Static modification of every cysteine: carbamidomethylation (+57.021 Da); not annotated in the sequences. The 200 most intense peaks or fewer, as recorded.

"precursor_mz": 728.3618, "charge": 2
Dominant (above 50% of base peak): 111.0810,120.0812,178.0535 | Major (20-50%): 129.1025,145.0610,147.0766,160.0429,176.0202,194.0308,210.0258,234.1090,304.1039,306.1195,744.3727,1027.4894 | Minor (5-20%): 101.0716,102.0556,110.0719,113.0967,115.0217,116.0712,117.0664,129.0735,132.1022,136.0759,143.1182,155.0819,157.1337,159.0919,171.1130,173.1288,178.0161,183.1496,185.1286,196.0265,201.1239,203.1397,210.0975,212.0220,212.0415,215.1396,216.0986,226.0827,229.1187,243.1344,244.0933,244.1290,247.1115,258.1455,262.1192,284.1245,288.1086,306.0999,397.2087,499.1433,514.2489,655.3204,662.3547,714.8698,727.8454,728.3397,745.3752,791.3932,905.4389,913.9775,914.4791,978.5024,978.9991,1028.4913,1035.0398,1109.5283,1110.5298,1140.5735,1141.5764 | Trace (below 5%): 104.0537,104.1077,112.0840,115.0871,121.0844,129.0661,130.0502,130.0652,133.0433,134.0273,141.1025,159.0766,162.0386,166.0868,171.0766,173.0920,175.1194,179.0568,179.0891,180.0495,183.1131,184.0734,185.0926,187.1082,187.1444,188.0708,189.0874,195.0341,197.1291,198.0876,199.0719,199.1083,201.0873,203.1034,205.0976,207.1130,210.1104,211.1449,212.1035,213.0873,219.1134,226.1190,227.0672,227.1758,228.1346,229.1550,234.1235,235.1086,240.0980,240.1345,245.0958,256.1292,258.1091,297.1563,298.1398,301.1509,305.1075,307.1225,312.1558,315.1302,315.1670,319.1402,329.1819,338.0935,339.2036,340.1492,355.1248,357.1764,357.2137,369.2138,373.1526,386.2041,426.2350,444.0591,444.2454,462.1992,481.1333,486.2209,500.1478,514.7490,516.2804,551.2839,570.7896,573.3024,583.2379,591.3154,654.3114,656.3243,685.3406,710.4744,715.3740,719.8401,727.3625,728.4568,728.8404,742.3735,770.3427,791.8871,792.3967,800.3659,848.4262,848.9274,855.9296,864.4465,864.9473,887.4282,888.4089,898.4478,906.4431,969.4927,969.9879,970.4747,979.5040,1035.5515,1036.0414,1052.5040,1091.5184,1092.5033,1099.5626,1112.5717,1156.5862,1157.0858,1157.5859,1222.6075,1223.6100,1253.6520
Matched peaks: 147.08: y2; 234.11: y3; 551.28: y6; 244.13: b2; 357.21: b3; 444.25: b4; 591.32: b5; 662.35: b6; 791.39: b7; 905.44: b8; 1052.50: b9; 1109.53: b10; 1222.61: b11; 655.32: b12++; 129.07: y2-H2O; 216.10: y3-H2O; 329.18: y4-H2O; 386.20: y5-H2O; 226.12: b2-H2O; 339.20: b3-H2O; 426.24: b4-H2O; 573.30: b5-H2O; 887.43: b8-H2O; 888.41: b8-NH3; 1091.52: b10-H2O; 1092.50: b10-NH3; 719.84: precursor-NH3++; 102.06: imm(E); 120.08: imm(F); 121.08: imm(F) iso1; 792.40: b7 iso1; 906.44: b8 iso1; 1110.53: b10 iso1; 1223.61: b11 iso1
Candidates:
- KDLSFAENFGLSGA [99%]
Chemical formula: C65H98N16O22
Calculated monoisotopic mass: 1454.7042 Da
Precursor error: +3.4 ppm
Explained intensity: 18%
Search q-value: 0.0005
Source protein: ADP/ATP translocase (BOX15_Mlig015634g1, A0A267FYQ0)
Protein positions: 9-22
Organism: Macrostomum lignano
Termini: one end was not made by the enzyme
Residues the ladder does not order: K1-D2, G13-A14

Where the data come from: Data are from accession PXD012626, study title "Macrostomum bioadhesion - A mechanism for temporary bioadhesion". Biological source: Macrostomum lignano. The sample: strain: DV1; material: tail tissue; extract: deglycosylated. Proteins were subjected to digestion with Lys-N. Peptides were fragmented with HCD and the spectra were recorded on Q Exactive.